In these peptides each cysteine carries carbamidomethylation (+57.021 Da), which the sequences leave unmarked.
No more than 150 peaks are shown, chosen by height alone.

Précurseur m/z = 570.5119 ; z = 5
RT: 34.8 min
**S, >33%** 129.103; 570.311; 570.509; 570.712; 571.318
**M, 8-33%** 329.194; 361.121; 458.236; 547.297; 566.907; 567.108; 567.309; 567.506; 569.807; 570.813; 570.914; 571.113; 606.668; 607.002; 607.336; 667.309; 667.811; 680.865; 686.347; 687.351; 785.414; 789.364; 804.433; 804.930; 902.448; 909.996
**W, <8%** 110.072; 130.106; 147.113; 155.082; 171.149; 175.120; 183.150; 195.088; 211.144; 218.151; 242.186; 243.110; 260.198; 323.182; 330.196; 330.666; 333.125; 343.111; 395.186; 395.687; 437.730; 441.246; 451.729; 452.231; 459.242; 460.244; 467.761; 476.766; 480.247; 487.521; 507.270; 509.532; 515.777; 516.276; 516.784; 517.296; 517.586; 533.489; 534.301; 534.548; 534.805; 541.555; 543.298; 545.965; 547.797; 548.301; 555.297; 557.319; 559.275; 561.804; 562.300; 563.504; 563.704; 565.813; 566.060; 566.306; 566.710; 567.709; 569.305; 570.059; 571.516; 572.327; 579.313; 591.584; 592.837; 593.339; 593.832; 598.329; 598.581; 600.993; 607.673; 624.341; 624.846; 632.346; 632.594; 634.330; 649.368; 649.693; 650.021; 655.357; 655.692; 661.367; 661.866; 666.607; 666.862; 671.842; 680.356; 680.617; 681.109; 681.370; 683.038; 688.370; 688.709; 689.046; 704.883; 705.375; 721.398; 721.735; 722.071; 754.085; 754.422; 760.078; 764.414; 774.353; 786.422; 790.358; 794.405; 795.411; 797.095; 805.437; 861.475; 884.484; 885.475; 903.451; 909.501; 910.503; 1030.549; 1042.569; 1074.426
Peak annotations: 110.072 [immonium H], 323.182 [b3], 330.666 [b6(2+)], 395.186 [b7(2+)], 451.729 [b8(2+)], 452.231 [b8(2+) 13C], 507.270 [b9-NH3(2+)], 515.777 [b9(2+)], 516.276 [b9(2+) 13C], 555.297 [b10-H2O(2+)], 566.907 [p-H2O(5+)], 567.108 [p-NH3(5+)], 567.309 [p-NH3(5+) 13C], 567.506 [p-NH3(5+) 13C2], 567.709 [p-NH3(5+) 13C3], 579.313 [b16(3+)], 607.002 [y16(3+)], 607.336 [y16(3+) 13C], 607.673 [y16(3+) 13C2], 655.692 [b18(3+)], 754.085 [y20(3+)], 754.422 [y20(3+) 13C], 764.414 [b14(2+)], 789.364 [b7], 861.475 [y15(2+)], 902.448 [b8], 903.451 [b8 13C], 1030.549 [b9]
Possible sequences: {"KGHHEAEIKPLAQ[Deamidated]SHATKHKIPVKY": "tentative, 50%", "KGHHEAEIKPLAQSHATKHKIPVKY selected as M+1": "tentative, 40%"}
Deamidation and a 13C precursor both add about 1 Da.

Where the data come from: Organism: Homo sapiens. Fragmentation mode: HCD.